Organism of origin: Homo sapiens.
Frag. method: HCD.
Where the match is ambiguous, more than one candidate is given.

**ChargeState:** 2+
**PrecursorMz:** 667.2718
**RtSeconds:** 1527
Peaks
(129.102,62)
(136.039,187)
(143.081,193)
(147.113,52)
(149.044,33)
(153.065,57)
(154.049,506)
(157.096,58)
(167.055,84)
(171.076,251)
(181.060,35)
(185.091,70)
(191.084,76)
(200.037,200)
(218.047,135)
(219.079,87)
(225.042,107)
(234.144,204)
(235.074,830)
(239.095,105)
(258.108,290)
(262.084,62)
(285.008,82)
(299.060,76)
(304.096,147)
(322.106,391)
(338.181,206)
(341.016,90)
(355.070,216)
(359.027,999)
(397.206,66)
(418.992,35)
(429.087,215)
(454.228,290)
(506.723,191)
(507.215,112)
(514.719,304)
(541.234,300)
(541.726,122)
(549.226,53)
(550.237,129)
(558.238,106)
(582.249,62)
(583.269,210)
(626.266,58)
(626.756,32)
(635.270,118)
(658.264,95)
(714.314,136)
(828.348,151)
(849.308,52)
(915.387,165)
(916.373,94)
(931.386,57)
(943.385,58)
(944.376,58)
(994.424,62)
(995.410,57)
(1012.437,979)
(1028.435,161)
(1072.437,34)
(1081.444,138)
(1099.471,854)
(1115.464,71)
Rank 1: SM(ox)SPSNMEGYSK
Certainty: 99%
Modified residues: oxidation on M2; Molecular formula: C53H84N14O22S2; Calculated mass: 1332.5326 Da; Precursor mass error: -2.7 ppm; Cleavages seen: 10 of 11; Source protein: Coxsackievirus and adenovirus receptor (CXADR, P78310); Organism: Homo sapiens; Measured neutral mass: 1332.529 Da
Annotated peaks:
129.102 y1-H2O
147.113 y1
157.096 SP-CO internal
171.076 b2-CH4SO
185.091 SP internal
234.144 y2
235.074 b2
258.108 b3-CH4SO
304.096 b3-H2O
322.106 b3
397.206 y3
454.228 y4
506.723 y9^2
541.234 y10-H2O^2
541.726 y10-NH3^2
550.237 y10^2
583.269 y5
635.270 precursor-CH4SO^2
658.264 precursor-H2O^2
714.314 y6
828.348 y7
915.387 y8
994.424 y9-H2O
995.410 y9-NH3
1012.437 y9
1099.471 y10